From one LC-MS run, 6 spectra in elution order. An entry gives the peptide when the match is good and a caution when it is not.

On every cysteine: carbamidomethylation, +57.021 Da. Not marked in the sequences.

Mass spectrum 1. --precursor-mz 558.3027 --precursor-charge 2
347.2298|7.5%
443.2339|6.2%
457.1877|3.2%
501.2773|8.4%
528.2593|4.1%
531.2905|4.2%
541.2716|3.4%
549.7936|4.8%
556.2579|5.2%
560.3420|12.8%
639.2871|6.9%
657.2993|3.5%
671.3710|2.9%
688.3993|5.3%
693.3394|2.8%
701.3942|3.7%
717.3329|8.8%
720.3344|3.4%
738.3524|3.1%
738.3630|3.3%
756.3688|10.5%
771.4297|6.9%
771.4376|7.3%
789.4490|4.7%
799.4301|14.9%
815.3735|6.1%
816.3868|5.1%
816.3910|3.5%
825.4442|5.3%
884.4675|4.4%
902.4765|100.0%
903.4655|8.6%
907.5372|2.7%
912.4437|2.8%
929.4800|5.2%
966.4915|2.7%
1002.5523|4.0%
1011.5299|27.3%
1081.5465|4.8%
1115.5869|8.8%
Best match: NVMT(-18.01)QNVTVK
Confidence: 85%
Modified residues: dehydration on T4
Backbone bonds with an ion: 6 of 9
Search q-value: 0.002
Peaks accounted for: 347.2298 -> y3 +TVK | 560.3420 -> y5 +NV | 688.3993 -> y6 +Q | 771.4376 -> y7 +T(-18.01) | 902.4765 -> y8 +M | 501.2773 -> y9^2 +V | 556.2579 -> b5 | 671.3710 -> y6-NH3 | 884.4675 -> y8-H2O | 443.2339 -> y8-NH3^2 | 528.2593 -> a5 | 1115.5869 -> precursor | 457.1877 -> int(MT(-18.01)QN)

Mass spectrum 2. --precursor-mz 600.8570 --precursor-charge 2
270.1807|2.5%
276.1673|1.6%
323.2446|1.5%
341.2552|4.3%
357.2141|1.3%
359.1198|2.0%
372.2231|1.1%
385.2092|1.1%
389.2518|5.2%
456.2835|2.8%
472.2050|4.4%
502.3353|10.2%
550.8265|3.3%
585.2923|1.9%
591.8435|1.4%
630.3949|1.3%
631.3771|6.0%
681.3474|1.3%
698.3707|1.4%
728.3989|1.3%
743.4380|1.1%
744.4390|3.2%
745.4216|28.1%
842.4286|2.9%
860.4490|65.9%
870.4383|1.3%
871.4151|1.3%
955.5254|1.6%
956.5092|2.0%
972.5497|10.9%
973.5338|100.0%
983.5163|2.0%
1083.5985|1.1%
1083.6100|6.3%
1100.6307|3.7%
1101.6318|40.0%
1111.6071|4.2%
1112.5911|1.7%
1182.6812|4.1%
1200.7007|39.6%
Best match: VKIDNQ(+0.98)IITR
Confidence: 85%
Alternatives: VKIDN(+0.98)QIITR, probability 15%
Too few site-determining ions to place the modification firmly.
Modified residues: deamidation on Q6
Backbone bonds with an ion: 8 of 9
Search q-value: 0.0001
Peaks accounted for, assuming the first: 276.1673 -> y2 +TR | 389.2518 -> y3 +I | 502.3353 -> y4 +I | 631.3771 -> y5 +Q(+0.98) | 745.4216 -> y6 +N | 860.4490 -> y7 +D | 973.5338 -> y8 +I | 1101.6318 -> y9 +K | 341.2552 -> b3 +VKI | 456.2835 -> b4 +D | 372.2231 -> y3-NH3 | 728.3989 -> y6-NH3 | 955.5254 -> y8-H2O | 956.5092 -> y8-NH3 | 1083.6100 -> y9-H2O | 323.2446 -> b3-H2O | 591.8435 -> precursor-H2O^2 | 1200.7007 -> precursor | 357.2141 -> int(KID) | 359.1198 -> int(DNQ(+0.98)) | 472.2050 -> int(IDNQ(+0.98))

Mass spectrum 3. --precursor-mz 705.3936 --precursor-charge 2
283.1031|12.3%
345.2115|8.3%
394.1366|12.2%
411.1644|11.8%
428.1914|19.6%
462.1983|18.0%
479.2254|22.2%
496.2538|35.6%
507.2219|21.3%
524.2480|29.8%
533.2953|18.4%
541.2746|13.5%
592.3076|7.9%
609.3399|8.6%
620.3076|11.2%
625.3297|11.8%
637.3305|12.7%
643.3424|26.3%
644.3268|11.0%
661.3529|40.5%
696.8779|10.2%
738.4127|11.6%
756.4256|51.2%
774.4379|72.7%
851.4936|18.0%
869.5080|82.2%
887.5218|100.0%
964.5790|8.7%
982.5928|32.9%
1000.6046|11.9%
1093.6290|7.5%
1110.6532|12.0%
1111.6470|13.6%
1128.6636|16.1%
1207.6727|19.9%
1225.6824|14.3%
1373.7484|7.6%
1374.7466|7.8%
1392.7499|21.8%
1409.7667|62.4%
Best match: no confident match

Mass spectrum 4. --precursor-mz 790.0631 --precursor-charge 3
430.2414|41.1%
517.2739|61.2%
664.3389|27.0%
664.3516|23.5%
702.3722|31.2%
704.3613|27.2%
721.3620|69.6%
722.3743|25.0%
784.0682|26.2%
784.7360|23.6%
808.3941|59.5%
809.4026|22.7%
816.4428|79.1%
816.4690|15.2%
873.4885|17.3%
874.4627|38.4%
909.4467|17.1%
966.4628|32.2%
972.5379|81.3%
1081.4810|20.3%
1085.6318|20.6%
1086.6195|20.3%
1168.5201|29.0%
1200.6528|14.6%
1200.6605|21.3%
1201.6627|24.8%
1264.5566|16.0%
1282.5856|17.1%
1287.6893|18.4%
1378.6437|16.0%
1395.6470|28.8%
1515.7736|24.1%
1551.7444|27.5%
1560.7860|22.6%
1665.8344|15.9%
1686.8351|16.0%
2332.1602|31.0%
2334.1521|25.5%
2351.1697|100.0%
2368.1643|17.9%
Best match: KFEN(+0.98)ALIGVINSDGTSGFSPASR
Confidence: 90%
Modified residues: deamidation on N4
Backbone bonds with an ion: 14 of 22
Peaks accounted for: 430.2414 -> y4 | 517.2739 -> y5 +S | 664.3389 -> y6 +F | 721.3620 -> y7 +G | 808.3941 -> y8 +S | 909.4467 -> y9 +T | 966.4628 -> y10 +G | 1081.4810 -> y11 +D | 1168.5201 -> y12 +S | 1395.6470 -> y14 +IN | 1551.7444 -> y16 +GV | 704.3613 -> b6 | 874.4627 -> b8 +IG | 1086.6195 -> b10 +VI | 1200.6605 -> b11 +N | 1287.6893 -> b12 +S | 1560.7860 -> b15 +DGT | 1264.5566 -> y13-H2O | 1686.8351 -> b17-H2O | 784.0682 -> precursor-H2O^3 | 2368.1643 -> precursor | 809.4026 -> y8+i | 1201.6627 -> b11+i

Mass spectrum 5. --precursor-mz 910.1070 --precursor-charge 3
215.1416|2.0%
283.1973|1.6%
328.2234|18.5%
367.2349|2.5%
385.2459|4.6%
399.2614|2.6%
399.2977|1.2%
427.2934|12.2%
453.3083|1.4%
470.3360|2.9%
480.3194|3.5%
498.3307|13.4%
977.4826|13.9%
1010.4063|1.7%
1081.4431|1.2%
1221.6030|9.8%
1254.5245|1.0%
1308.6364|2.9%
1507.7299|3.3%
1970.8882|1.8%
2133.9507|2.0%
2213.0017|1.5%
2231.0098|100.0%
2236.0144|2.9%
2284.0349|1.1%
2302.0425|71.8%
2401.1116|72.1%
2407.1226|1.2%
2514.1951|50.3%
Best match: TLIVAPYTTHCYSPFPTQ(+0.98)CLMVK
Confidence: 80%
Peaks accounted for: 977.4826 -> y8 | 1221.6030 -> y10 +PF | 1308.6364 -> y11 +S | 1970.8882 -> y16 | 2133.9507 -> y17 +Y | 2231.0098 -> y18 +P | 2302.0425 -> y19 +A | 2401.1116 -> y20 +V | 2514.1951 -> y21 +I | 215.1416 -> b2 +TL | 328.2234 -> b3 +I | 427.2934 -> b4 +V | 498.3307 -> b5 +A | 1507.7299 -> b13 | 2213.0017 -> y18-H2O | 2284.0349 -> y19-H2O | 480.3194 -> b5-H2O | 399.2977 -> a4 | 470.3360 -> a5

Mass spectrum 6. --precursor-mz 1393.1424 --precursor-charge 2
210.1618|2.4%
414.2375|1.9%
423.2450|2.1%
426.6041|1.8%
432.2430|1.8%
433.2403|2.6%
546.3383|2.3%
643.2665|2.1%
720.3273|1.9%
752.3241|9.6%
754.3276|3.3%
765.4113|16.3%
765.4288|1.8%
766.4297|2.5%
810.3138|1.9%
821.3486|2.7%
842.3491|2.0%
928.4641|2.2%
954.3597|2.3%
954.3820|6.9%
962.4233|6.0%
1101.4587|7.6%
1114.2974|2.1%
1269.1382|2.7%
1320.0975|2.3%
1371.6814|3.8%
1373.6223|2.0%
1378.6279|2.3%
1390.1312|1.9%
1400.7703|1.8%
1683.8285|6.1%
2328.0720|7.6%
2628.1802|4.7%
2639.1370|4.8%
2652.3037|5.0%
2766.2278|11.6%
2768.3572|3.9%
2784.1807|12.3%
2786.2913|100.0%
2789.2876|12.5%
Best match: GVADDFFSDFPQSSN(+0.98)QLYGYLEGVK picked at isotope +1
Confidence: 90%
Modified residues: deamidation on N15
Backbone bonds with an ion: 8 of 24
Peaks accounted for: 432.2430 -> y4 | 765.4113 -> y7 +GYL | 928.4641 -> y8 +Y | 1371.6814 -> y12 | 1683.8285 -> y15 +PQS | 2628.1802 -> y23 | 752.3241 -> b7 | 954.3820 -> b9 +SD | 1101.4587 -> b10 +F | 414.2375 -> y4-H2O | 821.3486 -> b8-H2O | 643.2665 -> int(PQSSN(+0.98)Q)

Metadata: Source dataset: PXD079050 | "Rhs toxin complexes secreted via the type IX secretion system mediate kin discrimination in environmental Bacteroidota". The sample is from Chryseobacterium nematophagum. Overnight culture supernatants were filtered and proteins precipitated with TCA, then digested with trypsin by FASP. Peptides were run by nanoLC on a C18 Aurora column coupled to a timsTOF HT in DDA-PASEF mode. Experimental condition: material: culture supernatant (secreted proteins); genotype: wild type; time: overnight culture; extract: TCA precipitation. enzyme=trypsin. For these measurements the instrument was timsTOF HT.